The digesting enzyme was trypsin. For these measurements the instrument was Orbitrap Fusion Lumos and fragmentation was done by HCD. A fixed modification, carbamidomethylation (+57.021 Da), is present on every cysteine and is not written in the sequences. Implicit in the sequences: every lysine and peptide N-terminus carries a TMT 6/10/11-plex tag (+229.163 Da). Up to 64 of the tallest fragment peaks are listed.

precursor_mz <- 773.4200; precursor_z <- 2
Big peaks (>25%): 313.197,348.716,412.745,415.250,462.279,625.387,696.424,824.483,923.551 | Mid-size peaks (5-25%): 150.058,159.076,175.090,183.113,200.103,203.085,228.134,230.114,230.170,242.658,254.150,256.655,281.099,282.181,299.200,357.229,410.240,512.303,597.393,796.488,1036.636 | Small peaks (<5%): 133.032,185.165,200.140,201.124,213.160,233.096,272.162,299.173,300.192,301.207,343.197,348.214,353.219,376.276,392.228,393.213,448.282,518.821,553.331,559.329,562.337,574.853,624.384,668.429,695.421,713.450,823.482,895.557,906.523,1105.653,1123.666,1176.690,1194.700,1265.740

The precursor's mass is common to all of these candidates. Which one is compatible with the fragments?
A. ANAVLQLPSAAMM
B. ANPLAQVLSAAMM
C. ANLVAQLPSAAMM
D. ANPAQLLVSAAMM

B, that is, ANPLAQVLSAAMM.

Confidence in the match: 99%
Annotation:
m/z 150.058: y1
m/z 159.076: SA internal
m/z 175.090: AM-CO internal
m/z 183.113: LS-H2O internal
m/z 185.165: VL-CO internal
m/z 200.103: AQ internal
m/z 200.140: QV-CO internal
m/z 201.124: LS internal
m/z 203.085: AM internal
m/z 213.160: VL internal
m/z 228.134: QV internal
m/z 230.114: SAA internal
m/z 230.170: intact tag
m/z 254.150: LSA-H2O internal
m/z 272.162: LSA internal
m/z 281.099: y2
m/z 282.181: PLA internal
m/z 299.173: AQV internal
m/z 300.192: VLS internal
m/z 301.207: b1
m/z 343.197: LSAA internal
m/z 410.240: PLAQ internal
m/z 415.250: b2
m/z 512.303: b3
m/z 597.393: a4
m/z 625.387: b4
m/z 668.429: a5
m/z 696.424: b5
m/z 796.488: a6
m/z 824.483: b6
m/z 895.557: a7
m/z 906.523: b7-NH3
m/z 923.551: b7
m/z 1036.636: b8
m/z 1105.653: b9-H2O
m/z 1123.666: b9
m/z 1176.690: b10-H2O
m/z 1194.700: b10
m/z 1265.740: b11